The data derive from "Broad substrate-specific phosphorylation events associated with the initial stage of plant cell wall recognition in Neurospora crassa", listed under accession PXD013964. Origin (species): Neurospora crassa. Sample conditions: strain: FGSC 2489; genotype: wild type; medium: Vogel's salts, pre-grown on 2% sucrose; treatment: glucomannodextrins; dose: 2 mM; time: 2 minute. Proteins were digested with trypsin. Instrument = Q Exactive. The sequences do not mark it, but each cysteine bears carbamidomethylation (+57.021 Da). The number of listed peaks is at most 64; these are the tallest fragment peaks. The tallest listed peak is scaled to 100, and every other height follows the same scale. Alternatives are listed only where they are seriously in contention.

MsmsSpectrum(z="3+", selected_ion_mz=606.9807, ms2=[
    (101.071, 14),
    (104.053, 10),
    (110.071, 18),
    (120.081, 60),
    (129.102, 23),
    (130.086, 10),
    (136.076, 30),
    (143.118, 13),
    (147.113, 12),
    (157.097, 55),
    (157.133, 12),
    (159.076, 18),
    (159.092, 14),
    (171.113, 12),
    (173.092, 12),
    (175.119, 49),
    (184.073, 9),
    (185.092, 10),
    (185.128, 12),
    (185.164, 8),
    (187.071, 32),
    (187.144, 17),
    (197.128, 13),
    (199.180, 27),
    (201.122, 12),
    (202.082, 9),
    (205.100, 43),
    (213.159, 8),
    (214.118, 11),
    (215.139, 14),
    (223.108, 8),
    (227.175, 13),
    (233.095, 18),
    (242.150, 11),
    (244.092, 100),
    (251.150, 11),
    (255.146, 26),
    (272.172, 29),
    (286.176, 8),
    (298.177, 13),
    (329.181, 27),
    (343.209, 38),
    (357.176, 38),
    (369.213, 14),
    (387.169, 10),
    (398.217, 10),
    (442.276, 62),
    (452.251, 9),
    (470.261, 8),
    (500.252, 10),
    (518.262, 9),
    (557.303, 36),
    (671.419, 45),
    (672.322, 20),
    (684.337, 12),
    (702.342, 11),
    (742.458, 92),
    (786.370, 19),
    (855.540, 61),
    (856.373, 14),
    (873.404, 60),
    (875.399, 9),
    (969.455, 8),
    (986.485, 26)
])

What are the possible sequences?
- TMTALTTLLSNDDVAPR: 99%

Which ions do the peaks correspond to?
imm(M) 104.053; y1 175.119; a2 205.100; b2 233.095; y2-17 255.146; y2 272.172; internal TAL 286.176; y3 343.209; b4-18 387.169; y4 442.276; b5-18 500.252; b5 518.262; y5 557.303; y6 672.322; b7-18 702.342; y7 786.370; y8-17 856.373; y8 873.404; y9-17 969.455; y9 986.485

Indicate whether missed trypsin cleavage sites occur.
None.